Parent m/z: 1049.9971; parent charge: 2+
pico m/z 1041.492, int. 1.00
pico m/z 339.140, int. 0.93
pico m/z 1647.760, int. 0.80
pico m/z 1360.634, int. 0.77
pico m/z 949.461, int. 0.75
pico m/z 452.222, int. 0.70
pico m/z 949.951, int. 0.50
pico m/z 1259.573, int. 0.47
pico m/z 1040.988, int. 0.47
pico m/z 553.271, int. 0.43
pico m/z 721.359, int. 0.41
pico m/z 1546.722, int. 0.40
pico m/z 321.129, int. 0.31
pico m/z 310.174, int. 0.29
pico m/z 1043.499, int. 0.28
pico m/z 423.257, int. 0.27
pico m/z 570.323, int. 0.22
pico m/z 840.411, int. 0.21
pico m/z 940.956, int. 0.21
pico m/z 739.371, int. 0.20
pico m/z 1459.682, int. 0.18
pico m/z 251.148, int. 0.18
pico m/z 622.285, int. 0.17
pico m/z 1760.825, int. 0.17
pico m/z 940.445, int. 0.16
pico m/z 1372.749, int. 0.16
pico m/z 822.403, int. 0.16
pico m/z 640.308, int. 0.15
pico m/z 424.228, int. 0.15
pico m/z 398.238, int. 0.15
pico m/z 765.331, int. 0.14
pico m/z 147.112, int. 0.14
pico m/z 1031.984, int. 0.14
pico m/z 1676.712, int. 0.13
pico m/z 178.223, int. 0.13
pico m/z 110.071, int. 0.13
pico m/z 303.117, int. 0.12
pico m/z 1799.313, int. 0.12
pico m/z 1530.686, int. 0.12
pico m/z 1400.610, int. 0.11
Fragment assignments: 147.112: y1 +K; 310.174: y2 +Y; 423.257: y3 +L; 570.323: y4 +F; 1043.499: y8; 1259.573: y10 +SE; 1360.634: y11 +T; 1459.682: y12 +V; 1546.722: y13 +S; 1647.760: y14 +T; 1760.825: y15 +L; 949.461: y16++ +H; 339.140: b3 +NSH; 452.222: b4 +L; 553.271: b5 +T; 640.308: b6 +S; 739.371: b7 +V; 840.411: b8 +T; 1400.610: b13; 765.331: b14++ +E; 1676.712: b15 +F; 940.445: y16-H2O++; 940.956: y16-NH3++; 321.129: b3-H2O; 622.285: b6-H2O; 721.359: b7-H2O; 822.403: b8-H2O; 424.228: a4; 1040.988: precursor-H2O++; 1041.492: precursor-NH3++; 251.148: internal HL; 110.071: Imm-H
Putative IDs:
1) NSHLTSVTSESEQEFLYK: 99%
Formula: C91H139N23O34 | Intensity explained: 89% | Order not fixed by the main ion series: N1-S2, S9-E10, S11-Q13

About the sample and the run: Which fragmentation method? HCD. The sample consists of synthetic peptides.